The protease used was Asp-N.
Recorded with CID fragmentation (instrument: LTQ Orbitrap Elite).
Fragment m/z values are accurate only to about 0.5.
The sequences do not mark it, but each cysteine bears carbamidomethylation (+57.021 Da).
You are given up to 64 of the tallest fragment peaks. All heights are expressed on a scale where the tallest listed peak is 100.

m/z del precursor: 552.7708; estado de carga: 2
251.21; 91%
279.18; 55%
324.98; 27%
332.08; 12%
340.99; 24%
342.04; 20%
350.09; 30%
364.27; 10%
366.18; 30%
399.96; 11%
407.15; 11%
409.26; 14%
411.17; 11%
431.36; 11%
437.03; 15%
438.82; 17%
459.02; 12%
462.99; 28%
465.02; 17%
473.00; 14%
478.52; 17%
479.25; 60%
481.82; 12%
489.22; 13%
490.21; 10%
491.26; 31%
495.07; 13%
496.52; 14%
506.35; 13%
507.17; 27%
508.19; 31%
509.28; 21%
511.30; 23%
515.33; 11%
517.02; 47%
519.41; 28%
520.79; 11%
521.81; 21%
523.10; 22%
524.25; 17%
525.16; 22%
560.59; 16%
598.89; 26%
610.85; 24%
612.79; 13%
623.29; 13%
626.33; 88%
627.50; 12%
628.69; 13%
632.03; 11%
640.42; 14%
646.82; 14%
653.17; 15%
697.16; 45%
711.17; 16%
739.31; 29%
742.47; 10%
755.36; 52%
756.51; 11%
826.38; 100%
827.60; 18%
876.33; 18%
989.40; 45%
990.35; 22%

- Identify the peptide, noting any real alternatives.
  DYAEFLHIP (confidence 0.95)

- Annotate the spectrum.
  251.21: a(2)
279.18: b(2)
332.08: b(3)-H2O
350.09: b(3)
366.18: y(3)
479.25: y(4)
626.33: y(5)
627.50: y(5) 13C
739.31: b(6)
755.36: y(6)
756.51: y(6) 13C
826.38: y(7)
876.33: b(7)
989.40: y(8) or b(8)

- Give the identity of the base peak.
  Identity of m/z 826.38: y(7) - the last 7 residues (AEFLHIP), charge 1+.

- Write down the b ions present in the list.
  b2, b3, b6 and b7.

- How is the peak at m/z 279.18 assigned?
  Peak at m/z 279.18, assigned b(2): the first 2 residues (DY), charge 1+.

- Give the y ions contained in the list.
  y3, y4, y5, y6 and y7.